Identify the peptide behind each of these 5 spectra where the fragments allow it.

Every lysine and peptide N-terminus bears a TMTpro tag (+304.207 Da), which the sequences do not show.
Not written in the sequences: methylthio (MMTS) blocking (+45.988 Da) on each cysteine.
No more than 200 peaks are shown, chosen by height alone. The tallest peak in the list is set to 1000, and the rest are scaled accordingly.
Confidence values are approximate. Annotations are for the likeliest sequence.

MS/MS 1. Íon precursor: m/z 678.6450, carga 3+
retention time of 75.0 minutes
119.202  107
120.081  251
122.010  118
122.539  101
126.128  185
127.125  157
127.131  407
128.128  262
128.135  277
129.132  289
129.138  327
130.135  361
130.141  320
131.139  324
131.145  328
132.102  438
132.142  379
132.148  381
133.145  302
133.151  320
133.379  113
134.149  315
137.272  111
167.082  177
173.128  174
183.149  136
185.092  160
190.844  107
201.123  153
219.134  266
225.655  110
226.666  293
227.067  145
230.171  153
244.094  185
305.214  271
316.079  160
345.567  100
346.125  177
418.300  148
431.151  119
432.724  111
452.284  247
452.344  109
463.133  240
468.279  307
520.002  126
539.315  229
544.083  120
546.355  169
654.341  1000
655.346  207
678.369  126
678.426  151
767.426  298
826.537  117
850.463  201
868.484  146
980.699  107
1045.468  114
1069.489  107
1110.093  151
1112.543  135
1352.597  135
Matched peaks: 219.134 y2+ +SL | 468.279 b1+ +Y | 539.315 b2+ +A | 654.341 b3+ +D | 767.426 b4+ +L | 1112.543 b7+ +TED | 201.123 y2-H2O+ | 850.463 b5-H2O+ | 346.125 int. TED | 463.133 int. PSCE | 305.214 intact tag | 126.128 reporter | 127.125 reporter | 127.131 reporter | 128.128 reporter | 128.135 reporter | 129.132 reporter | 129.138 reporter | 130.135 reporter | 130.141 reporter | 131.139 reporter | 131.145 reporter | 132.142 reporter | 132.148 reporter | 133.145 reporter | 133.151 reporter | 134.149 reporter | 655.346 b3+ M+1
Best match: YADLTEDQLPSCESL (99%)
Calculated mass: 2032.9294 Da

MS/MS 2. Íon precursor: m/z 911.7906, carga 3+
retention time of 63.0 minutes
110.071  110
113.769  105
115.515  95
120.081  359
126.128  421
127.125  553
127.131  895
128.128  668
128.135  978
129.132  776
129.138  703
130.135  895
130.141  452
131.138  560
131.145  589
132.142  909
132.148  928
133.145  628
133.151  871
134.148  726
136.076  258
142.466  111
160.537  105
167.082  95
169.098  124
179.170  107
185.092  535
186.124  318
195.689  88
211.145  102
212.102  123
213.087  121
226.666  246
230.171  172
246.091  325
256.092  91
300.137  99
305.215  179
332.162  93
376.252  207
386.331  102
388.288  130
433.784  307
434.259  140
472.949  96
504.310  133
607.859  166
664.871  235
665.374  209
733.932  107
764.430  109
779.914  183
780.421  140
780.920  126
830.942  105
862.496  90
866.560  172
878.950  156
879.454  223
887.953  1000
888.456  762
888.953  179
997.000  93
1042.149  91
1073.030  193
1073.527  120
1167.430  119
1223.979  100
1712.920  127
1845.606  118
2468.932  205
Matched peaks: 434.259 b1+ +E | 866.560 b2+ +K | 433.784 b2++ | 664.871 b6++ | 779.914 b8++ +TE | 887.953 b10++ +TD | 1073.030 b14++ | 878.950 b10-H2O++ | 136.076 immonium Y | 305.215 intact tag | 126.128 reporter | 127.125 reporter | 127.131 reporter | 128.128 reporter | 128.135 reporter | 129.132 reporter | 129.138 reporter | 130.135 reporter | 130.141 reporter | 131.138 reporter | 131.145 reporter | 132.142 reporter | 132.148 reporter | 133.145 reporter | 133.151 reporter | 134.148 reporter | 665.374 b6++ M+1 | 780.421 b8++ M+1 | 780.920 b8++ M+2 | 879.454 b10-H2O++ M+1 | 888.456 b10++ M+1 | 888.953 b10++ M+2 | 1073.527 b14++ M+1
Best match: EKPSYDTETDPSEGLMNVL (75%)

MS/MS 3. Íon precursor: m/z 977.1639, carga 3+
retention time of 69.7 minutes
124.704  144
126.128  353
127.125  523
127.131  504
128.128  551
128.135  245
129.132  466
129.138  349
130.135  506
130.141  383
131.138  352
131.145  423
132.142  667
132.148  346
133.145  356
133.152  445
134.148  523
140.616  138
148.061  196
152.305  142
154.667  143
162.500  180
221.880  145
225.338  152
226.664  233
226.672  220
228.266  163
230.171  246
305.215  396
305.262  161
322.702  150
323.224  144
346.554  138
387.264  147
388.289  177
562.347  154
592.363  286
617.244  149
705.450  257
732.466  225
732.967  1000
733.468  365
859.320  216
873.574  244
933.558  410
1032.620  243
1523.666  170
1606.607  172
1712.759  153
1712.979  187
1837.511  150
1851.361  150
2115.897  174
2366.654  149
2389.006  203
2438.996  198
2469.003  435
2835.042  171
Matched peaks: 148.061 y1+ +E | 592.363 b3+ +SSI | 705.450 b4+ +L | 933.558 b6+ +LD | 1032.620 b7+ +V | 732.967 b8++ +K | 305.215 intact tag | 126.128 reporter | 127.125 reporter | 127.131 reporter | 128.128 reporter | 128.135 reporter | 129.132 reporter | 129.138 reporter | 130.135 reporter | 130.141 reporter | 131.138 reporter | 131.145 reporter | 132.142 reporter | 132.148 reporter | 133.145 reporter | 133.152 reporter | 134.148 reporter | 733.468 b8++ M+1
Best match: SSILLDVKPWDDETDM[+15.9949]AQLE (90%)
Calculated mass: 2928.4924 Da

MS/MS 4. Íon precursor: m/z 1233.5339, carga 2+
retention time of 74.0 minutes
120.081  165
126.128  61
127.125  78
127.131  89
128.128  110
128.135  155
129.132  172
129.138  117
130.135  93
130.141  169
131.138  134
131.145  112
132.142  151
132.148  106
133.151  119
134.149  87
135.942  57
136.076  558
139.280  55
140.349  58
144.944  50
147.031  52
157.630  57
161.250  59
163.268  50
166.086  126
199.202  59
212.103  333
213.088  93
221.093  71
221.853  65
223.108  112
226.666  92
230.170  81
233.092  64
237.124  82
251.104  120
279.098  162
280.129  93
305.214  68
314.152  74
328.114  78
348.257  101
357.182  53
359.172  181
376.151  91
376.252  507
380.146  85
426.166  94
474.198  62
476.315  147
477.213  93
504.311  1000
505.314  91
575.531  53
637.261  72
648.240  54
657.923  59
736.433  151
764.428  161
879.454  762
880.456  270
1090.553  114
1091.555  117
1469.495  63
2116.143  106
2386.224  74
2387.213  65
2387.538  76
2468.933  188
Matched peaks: 166.086 y1+ +F | 223.108 y2+ +G | 280.129 y3+ +G | 376.252 b1+ +A | 504.311 b2+ +Q | 764.428 b4+ +PY | 879.454 b5+ +D | 1090.553 b7+ +PN | 348.257 a1+ | 476.315 a2+ | 736.433 a4+ | 212.103 int. PN | 213.088 int. DP | 221.093 int. YG | 251.104 int. YD-CO | 279.098 int. YD | 359.172 int. PNF | 376.151 int. PYD | 380.146 int. TYD | 426.166 int. FYD | 474.198 int. DPNF | 637.261 int. PNFYD | 120.081 immonium F | 136.076 immonium Y | 305.214 intact tag | 126.128 reporter | 127.125 reporter | 127.131 reporter | 128.128 reporter | 128.135 reporter | 129.132 reporter | 129.138 reporter | 130.135 reporter | 130.141 reporter | 131.138 reporter | 131.145 reporter | 132.142 reporter | 132.148 reporter | 133.151 reporter | 134.149 reporter | 505.314 b2+ M+1 | 880.456 b5+ M+1 | 1091.555 b7+ M+1
Best match: AQPYDPNFYDETYDYGGF (90%)
Calculated mass: 2465.0660 Da

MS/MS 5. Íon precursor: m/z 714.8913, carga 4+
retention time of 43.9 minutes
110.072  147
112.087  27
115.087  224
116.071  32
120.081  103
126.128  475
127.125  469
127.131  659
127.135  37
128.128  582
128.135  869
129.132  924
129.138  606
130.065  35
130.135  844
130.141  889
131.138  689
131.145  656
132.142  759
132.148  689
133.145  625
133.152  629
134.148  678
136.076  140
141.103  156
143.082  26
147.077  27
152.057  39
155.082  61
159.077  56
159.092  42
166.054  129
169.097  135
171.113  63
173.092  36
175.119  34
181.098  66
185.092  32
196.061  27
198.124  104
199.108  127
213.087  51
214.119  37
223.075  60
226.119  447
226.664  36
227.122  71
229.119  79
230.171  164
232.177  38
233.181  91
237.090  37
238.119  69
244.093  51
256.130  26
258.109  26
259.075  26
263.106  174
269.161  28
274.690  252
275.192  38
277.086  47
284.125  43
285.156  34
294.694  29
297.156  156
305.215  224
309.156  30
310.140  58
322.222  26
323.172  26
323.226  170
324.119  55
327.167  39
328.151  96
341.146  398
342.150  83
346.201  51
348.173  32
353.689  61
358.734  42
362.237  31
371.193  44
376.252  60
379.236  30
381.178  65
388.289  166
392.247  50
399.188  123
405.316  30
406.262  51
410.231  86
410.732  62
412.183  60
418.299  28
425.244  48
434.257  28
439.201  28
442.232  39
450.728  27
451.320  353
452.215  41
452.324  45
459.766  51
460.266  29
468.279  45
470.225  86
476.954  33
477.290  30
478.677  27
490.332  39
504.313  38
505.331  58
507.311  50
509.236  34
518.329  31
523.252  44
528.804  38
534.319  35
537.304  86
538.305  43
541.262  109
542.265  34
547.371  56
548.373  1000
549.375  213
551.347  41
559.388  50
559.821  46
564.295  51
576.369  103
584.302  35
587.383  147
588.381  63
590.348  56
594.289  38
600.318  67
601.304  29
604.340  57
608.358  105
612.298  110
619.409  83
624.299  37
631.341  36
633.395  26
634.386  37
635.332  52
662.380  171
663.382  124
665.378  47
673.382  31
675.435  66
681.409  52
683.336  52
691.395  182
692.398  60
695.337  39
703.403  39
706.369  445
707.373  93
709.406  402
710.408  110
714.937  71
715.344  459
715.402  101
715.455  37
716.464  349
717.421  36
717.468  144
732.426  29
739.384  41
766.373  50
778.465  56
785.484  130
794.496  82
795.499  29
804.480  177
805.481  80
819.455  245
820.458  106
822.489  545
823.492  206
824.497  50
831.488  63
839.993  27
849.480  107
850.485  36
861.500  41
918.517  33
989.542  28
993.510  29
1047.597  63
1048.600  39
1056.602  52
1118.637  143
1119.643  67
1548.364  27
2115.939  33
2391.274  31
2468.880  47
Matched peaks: 451.320 y1+ +K | 548.373 y2+ +P | 274.690 y2++ | 619.409 y3+ +A | 358.734 y4++ +P | 831.488 y5+ +D | 1056.602 y7+ +PQ | 528.804 y7++ | 406.262 b1+ +T | 507.311 b2+ +T | 608.358 b3+ +T | 709.406 b4+ +T | 822.489 b5+ +L | 1047.597 b7+ +PQ | 1118.637 b8+ +A | 590.348 b3-H2O+ | 691.395 b4-H2O+ | 804.480 b5-H2O+ | 681.409 a4+ | 794.496 a5+ | 214.119 int. AAA | 284.125 int. DPA | 285.156 int. AAAA | 297.156 int. PQA | 310.140 int. PTE-H2O | 328.151 int. PTE | 341.146 int. PQD | 381.178 int. DPAP | 399.188 int. APTE | 412.183 int. APQD | 470.225 int. PTEAA | 509.236 int. PQDPA | 541.262 int. PTEAAA | 624.299 int. PQAPTE | 305.215 intact tag | 126.128 reporter | 127.125 reporter | 127.131 reporter | 127.135 reporter | 128.128 reporter | 128.135 reporter | 129.132 reporter | 129.138 reporter | 130.135 reporter | 130.141 reporter | 131.138 reporter | 131.145 reporter | 132.142 reporter | 132.148 reporter | 133.145 reporter | 133.152 reporter | 134.148 reporter | 275.192 y2++ M+1 | 342.150 int. PQD M+1 | 452.324 y1+ M+1 | 542.265 int. PTEAAA M+1 | 549.375 y2+ M+1 | 692.398 b4-H2O+ M+1 | 710.408 b4+ M+1 | 795.499 a5+ M+1 | 805.481 b5-H2O+ M+1 | 823.492 b5+ M+1 | 824.497 b5+ M+2 | 1048.600 b7+ M+1 | 1119.643 b8+ M+1
Best match: TTTTLPQAPTEAAAAAPQDPAPK (99%)
Calculated mass: 2855.5526 Da

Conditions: Organism: Homo sapiens. Conditions of this sample: strain: LNCaP; material: nuclear lysate. Digestion protease: trypsin. Fragment spectra were generated by HCD and measured on Orbitrap Exploris 480.